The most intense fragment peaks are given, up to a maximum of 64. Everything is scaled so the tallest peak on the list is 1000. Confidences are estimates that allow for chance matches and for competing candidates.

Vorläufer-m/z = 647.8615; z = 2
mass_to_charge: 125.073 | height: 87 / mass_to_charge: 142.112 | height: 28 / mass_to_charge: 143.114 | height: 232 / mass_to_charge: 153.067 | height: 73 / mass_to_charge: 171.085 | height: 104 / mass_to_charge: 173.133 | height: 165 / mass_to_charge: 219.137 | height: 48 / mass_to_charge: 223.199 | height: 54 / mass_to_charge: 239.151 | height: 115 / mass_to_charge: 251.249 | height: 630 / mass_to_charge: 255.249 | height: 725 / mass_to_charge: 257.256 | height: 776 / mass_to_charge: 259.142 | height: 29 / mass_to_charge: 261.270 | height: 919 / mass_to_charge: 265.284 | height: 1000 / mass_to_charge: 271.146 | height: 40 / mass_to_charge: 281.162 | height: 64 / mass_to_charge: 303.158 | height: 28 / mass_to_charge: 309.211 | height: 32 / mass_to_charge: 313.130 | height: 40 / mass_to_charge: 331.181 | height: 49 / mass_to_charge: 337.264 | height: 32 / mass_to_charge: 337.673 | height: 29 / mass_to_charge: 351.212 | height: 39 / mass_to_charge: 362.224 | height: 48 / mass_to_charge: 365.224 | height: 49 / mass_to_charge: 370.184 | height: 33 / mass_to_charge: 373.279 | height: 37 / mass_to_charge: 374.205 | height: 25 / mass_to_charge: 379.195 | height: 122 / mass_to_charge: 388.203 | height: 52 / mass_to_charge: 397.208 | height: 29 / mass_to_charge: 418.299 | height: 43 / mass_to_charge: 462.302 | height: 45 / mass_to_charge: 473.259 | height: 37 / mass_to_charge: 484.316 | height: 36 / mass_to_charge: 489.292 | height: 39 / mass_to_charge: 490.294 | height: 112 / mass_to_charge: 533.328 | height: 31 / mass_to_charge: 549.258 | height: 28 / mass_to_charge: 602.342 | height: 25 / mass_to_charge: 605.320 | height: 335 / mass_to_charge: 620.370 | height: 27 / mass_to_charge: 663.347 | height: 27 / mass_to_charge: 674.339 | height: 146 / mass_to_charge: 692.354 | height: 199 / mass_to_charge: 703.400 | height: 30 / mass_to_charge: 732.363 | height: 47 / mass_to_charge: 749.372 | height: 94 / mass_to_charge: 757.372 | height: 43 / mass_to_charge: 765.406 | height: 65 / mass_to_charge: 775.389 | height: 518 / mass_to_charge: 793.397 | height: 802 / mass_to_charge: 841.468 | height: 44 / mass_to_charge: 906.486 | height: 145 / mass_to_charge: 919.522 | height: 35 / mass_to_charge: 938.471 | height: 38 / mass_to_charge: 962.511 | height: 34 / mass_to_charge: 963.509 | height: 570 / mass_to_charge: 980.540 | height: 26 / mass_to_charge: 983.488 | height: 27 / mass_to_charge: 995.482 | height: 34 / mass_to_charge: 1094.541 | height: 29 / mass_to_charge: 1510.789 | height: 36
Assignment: (+304.21)-GQDSTLGLSL
ID confidence: 99%
Modified residues: a TMTpro tag on the N-terminus
Molecular formula: C49[13C]7H96N12[15N]2O20
Monoisotopic mass: 1293.7101 Da
Precursor mass error: -1.3 ppm
Explained intensity: 32%
Cleavages seen: 7 of 9
From protein: Fatty-acid amide hydrolase 1 (Faah, G3GYM8)
Neutral mass: 1293.708 Da
Cleavage: one end was not made by the enzyme
Explained peaks: 793.40 (b5), 963.51 (b7), 775.39 (b5-H2O), 605.32 (b3), 692.35 (b4), 674.34 (b4-H2O), 906.49 (b6), 490.29 (b2), 765.41 (a5), 219.14 (y2), 462.30 (a2), 484.32 (y5-H2O)

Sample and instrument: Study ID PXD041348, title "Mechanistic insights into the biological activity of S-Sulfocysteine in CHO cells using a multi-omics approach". The sample is from Cricetulus griseus. Sample conditions: run type: fraction series; strain: CHO-K1 GS; material: cells; extract: tryptic peptides, high pH reversed-phase fraction; fraction: fraction 2. The proteins underwent trypsin digestion. Instrument used: timsTOF Pro.